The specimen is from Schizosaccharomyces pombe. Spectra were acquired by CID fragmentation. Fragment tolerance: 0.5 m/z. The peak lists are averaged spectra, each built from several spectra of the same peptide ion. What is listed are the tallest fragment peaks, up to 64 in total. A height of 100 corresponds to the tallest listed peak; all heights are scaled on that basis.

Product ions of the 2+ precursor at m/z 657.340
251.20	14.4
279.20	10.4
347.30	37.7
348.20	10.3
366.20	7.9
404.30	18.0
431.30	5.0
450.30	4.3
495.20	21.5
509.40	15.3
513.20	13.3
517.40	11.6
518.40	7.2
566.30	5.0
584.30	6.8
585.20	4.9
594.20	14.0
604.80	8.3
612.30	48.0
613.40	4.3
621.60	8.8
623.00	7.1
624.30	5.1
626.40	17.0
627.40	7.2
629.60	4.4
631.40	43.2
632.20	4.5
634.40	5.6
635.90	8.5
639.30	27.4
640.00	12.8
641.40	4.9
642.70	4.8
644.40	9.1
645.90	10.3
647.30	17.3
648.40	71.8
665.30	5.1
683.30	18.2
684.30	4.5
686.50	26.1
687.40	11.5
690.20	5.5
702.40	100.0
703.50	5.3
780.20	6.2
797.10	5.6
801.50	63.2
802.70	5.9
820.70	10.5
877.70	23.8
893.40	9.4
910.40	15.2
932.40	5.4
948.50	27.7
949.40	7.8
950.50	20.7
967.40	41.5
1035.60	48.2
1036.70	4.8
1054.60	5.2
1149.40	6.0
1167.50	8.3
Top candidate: DYSFVANLGSLK - 99%
Calculated mass: 1312.6663 Da; Share of listed intensity explained: 69%; Backbone bonds with an ion: 10 of 11; From protein: Intermembrane lipid transfer protein vps1302 (vps1302, O42926); Protein's organism: Schizosaccharomyces pombe
Identified fragments: {"347.30": "y3", "404.30": "y4", "517.40": "y5", "631.40": "y6", "702.40": "y7", "801.50": "y8", "948.50": "y9", "1035.60": "y10", "279.20": "b2", "366.20": "b3", "513.20": "b4", "612.30": "b5", "683.30": "b6", "910.40": "b8", "967.40": "b9", "1054.60": "b10", "1167.50": "b11", "509.40": "y10-H2O 2+", "495.20": "b4-H2O", "594.20": "b5-H2O", "665.30": "b6-H2O", "893.40": "b8-NH3", "950.50": "b9-NH3", "251.20": "a2", "584.30": "a5", "648.40": "prec-H2O 2+", "684.30": "b6 M+1", "703.50": "y7 M+1", "1036.70": "y10 M+1"}